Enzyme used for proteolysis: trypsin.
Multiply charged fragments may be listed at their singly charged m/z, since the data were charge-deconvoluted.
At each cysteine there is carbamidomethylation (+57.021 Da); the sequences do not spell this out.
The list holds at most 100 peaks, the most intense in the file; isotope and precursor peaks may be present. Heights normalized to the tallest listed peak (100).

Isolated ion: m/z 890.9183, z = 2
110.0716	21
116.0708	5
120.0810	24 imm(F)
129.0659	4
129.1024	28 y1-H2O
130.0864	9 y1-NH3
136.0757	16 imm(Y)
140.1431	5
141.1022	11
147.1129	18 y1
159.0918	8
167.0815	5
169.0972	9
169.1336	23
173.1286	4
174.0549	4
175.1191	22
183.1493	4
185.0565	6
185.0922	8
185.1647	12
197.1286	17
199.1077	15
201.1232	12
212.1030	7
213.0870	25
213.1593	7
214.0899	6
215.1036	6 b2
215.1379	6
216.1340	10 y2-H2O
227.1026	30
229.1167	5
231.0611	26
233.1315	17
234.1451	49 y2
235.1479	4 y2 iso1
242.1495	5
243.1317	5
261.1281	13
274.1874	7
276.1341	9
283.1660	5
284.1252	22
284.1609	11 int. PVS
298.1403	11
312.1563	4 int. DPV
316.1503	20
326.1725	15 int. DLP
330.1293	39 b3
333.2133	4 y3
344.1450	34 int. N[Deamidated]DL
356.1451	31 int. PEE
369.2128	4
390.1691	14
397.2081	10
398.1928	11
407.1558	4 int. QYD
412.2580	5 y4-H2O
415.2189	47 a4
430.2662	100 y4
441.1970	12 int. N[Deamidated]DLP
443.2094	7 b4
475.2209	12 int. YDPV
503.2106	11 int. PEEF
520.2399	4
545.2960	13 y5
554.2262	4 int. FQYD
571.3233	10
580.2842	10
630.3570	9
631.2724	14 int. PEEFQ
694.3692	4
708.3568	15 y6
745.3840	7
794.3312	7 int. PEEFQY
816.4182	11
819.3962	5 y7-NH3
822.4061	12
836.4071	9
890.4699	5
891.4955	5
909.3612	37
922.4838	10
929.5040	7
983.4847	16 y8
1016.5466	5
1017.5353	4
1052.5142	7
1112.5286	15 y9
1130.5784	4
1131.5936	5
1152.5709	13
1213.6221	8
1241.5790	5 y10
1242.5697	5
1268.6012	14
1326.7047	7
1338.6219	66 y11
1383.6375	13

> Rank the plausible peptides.
1. VN[Deamidated]DLPEEFQYDPVSK (prob. 0.98)

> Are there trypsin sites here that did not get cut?
No, none.

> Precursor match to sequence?
The theoretical value, m/z 890.9174, yields a relative error of +1.0 ppm.

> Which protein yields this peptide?
Protein transport protein Sec24A (LOC118281000, A0A9R0E1M7, Spodoptera frugiperda), residues 593 to 607; number of other genes with the same peptide: 3.

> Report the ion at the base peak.
m/z 430.2662 corresponds to y4, i.e. the last 4 residues (PVSK), charge 1+.